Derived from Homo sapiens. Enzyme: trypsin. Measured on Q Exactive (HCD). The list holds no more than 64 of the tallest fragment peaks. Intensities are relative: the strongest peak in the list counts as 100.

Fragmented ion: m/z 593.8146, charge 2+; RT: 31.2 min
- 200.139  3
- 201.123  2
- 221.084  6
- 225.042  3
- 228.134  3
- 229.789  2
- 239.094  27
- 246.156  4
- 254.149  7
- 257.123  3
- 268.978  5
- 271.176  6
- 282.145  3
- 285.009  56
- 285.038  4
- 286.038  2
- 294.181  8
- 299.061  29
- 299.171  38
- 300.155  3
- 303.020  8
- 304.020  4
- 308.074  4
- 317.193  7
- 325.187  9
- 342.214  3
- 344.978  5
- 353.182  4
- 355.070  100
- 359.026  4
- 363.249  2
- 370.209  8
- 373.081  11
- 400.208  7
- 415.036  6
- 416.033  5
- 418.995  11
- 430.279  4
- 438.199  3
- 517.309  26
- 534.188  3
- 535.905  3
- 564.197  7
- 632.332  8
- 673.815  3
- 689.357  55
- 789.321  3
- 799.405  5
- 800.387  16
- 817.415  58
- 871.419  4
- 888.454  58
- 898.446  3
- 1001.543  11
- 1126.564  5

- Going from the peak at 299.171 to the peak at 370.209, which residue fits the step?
  Between the peaks lies a gap of 71.038, matching alanine (A), for which the residue mass is 71.037.

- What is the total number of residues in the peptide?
  It contains 12 residues.

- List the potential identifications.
  ANLAQGDSLAAR 99%

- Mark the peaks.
  internal NL-CO = 200.139, internal SL = 201.123, internal NL = 228.134, y2+ = 246.156, internal AQG = 257.123, a3+ = 271.176, b3-NH3+ = 282.145, b3+ = 299.171, y3+ = 317.193, a4+ = 342.214, b4-NH3+ = 353.182, b4+ = 370.209, y8-H2O++ = 400.208, y4+ = 430.279, y5+ = 517.309, y6+ = 632.332, y7+ = 689.357, y8-H2O+ = 799.405, y8-NH3+ = 800.387, y8+ = 817.415, y9-NH3+ = 871.419, y9+ = 888.454, y10+ = 1001.543

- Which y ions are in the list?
  y2, y3, y4, y5, y6, y7, y8, y9 and y10.

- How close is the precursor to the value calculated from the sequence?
  Compared with the calculated m/z (593.8124), the error amounts to +3.7 ppm.

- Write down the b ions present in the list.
  b3 and b4.

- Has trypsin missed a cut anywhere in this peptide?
  None present.